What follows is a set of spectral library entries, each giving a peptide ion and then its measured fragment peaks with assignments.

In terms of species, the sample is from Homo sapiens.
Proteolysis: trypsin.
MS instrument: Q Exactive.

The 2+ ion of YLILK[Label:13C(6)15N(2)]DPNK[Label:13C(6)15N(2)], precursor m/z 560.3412
84.044 [0.02]
85.011 [0.02]
86.096 [0.69] immonium L/I
87.055 [0.02] immonium N
90.095 [0.15]
91.054 [0.04]
92.017 [0.02]
119.049 [0.03]
120.081 [0.05]
136.076 [1.00] immonium Y
137.104 [0.05]
137.117 [0.32] y1-H2O
140.071 [0.02]
142.123 [0.02]
155.127 [0.12] y1
167.081 [0.02]
178.054 [0.04]
184.108 [0.03] internal PN-CO
185.092 [0.03] internal DP-CO
187.145 [0.04]
194.138 [0.01]
195.078 [0.02]
199.181 [0.13] internal LI-CO
205.122 [0.02]
212.103 [0.16] internal PN
213.087 [0.03] internal DP
217.106 [0.02]
227.175 [0.06] internal LI
230.077 [0.03]
230.114 [0.03]
234.133 [0.05]
249.160 [0.66] a2
250.201 [0.05] internal LK[Label:13C(6)15N(2)]
252.143 [0.07] y2-NH3
252.180 [0.02]
269.170 [0.09] y2
277.125 [0.02]
277.155 [0.38] b2
279.155 [0.02]
280.138 [0.02]
331.126 [0.03]
331.186 [0.02]
348.211 [0.05] y3-H2O
349.195 [0.06] y3-NH3
360.119 [0.01]
363.284 [0.01] internal ILK[Label:13C(6)15N(2)]
365.226 [0.07] internal LK[Label:13C(6)15N(2)]D
366.223 [0.47] y3
377.144 [0.03]
390.238 [0.06] b3
449.306 [0.02]
463.238 [0.02] y4-H2O
464.223 [0.02] y4-NH3
478.310 [0.08] internal ILK[Label:13C(6)15N(2)]D
481.251 [0.07] y4
533.317 [0.03]
534.318 [0.04]
591.398 [0.02]
599.352 [0.02] y5-H2O
617.358 [0.07] y5
712.429 [0.02] y6-H2O
730.445 [0.12] y6
754.455 [0.03] b6
843.527 [0.09] y7
Estimated confidence: 99%

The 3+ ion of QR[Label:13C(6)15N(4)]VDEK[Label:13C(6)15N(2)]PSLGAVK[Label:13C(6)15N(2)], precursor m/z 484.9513
101.071 [0.04] a1
102.055 [0.03] immonium E
110.071 [0.09]
115.021 [0.03]
115.086 [0.03]
120.081 [0.23]
120.095 [0.04]
134.994 [0.03]
136.076 [0.12]
136.113 [0.03]
136.989 [0.04]
137.104 [0.25]
137.116 [1.00] y1-H2O
155.127 [0.25] y1
167.081 [0.04]
167.104 [0.03]
171.112 [0.03]
173.128 [0.04]
178.053 [0.06]
185.092 [0.07]
185.127 [0.16]
197.128 [0.03]
202.119 [0.03]
219.148 [0.03]
235.145 [0.05]
239.114 [0.03]
242.150 [0.04] internal LGA
248.149 [0.10]
254.195 [0.05] y2
258.143 [0.04] internal SLG
278.149 [0.07] b2-NH3
280.165 [0.04]
295.174 [0.08] b2
311.171 [0.03]
329.183 [0.03] internal SLGA
340.215 [0.13] y7 2+
355.199 [0.04] internal PSLG
378.708 [0.03] b6-H2O 2+
382.253 [0.08] y4
395.264 [0.24]
398.240 [0.03]
408.221 [0.05]
426.233 [0.07] internal PSLGA
437.287 [0.04]
446.271 [0.07]
453.257 [0.08]
453.756 [0.34]
491.253 [0.05] b4-H2O
492.246 [0.09] b4-NH3
495.340 [0.05] y5
509.271 [0.35] b4
512.247 [0.16]
576.245 [0.04]
582.368 [0.09] y6
582.822 [0.03]
606.339 [0.05]
610.318 [0.06] a5
620.294 [0.03] b5-H2O
638.318 [0.13] b5
656.336 [0.05]
679.422 [0.23] y7
722.381 [0.03]
774.418 [0.08] b6
805.434 [0.04]
Estimated confidence: 99%

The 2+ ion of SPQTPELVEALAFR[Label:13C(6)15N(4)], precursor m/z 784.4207
108.175 [0.04]
110.071 [0.06]
120.081 [0.11] immonium F
136.076 [0.10]
157.097 [0.13] a2
160.288 [0.06]
185.092 [0.15] b2
185.126 [0.10] y1
188.989 [0.06]
195.124 [0.12]
199.108 [0.07] internal TP
212.102 [0.09]
213.087 [0.15]
226.119 [0.14] internal PQ
227.104 [0.14] internal PE
251.122 [0.07]
254.148 [0.07]
269.130 [0.08]
295.140 [0.13] b3-H2O
312.134 [0.16]
360.082 [0.07]
376.440 [0.08]
396.190 [0.14] b4-H2O
414.199 [0.13] b4
414.556 [0.09]
587.353 [0.10] y5
597.662 [0.09]
639.341 [0.09]
716.397 [0.14] y6
739.905 [0.09]
815.473 [0.21] y7
851.372 [0.09]
1020.244 [0.10]
1154.649 [1.00] y10
1190.022 [0.11]
1255.689 [0.21] y11
Estimated confidence: 99%

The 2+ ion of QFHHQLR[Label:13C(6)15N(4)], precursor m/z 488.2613
75.076 [0.07]
76.888 [0.02]
83.061 [0.07]
84.045 [0.06] immonium Q-NH3
86.096 [0.03] immonium L/I
101.071 [0.05] a1
101.483 [0.02]
109.040 [0.02]
110.071 [1.00] immonium H
117.943 [0.02]
120.081 [0.07] immonium F
122.085 [0.05]
122.098 [0.03]
122.211 [0.02]
167.104 [0.06]
185.127 [0.31] y1
186.092 [0.04]
230.129 [0.31]
231.113 [0.15]
234.903 [0.03]
242.130 [0.03]
248.116 [0.03]
248.139 [0.07] a2
257.140 [0.04] internal FH-CO
258.100 [0.04]
258.124 [0.19] b2-H2O
266.124 [0.07] internal HQ
275.126 [0.04] internal HH
282.168 [0.12] y4 2+
285.137 [0.04] internal FH
298.212 [0.11] y2
333.176 [0.03]
350.700 [0.20] y5 2+
351.197 [0.05]
355.689 [0.04]
361.200 [0.03]
368.171 [0.07]
395.183 [0.05] b3-H2O
396.167 [0.09] b3-NH3
406.710 [0.03]
407.215 [0.04]
426.269 [0.23] y3
457.862 [0.03]
470.251 [0.04]
470.750 [0.04]
479.259 [0.19] p-H2O 2+
479.749 [0.22] p-NH3 2+
563.329 [0.50] y4
700.389 [0.21] y5
Estimated confidence: 99%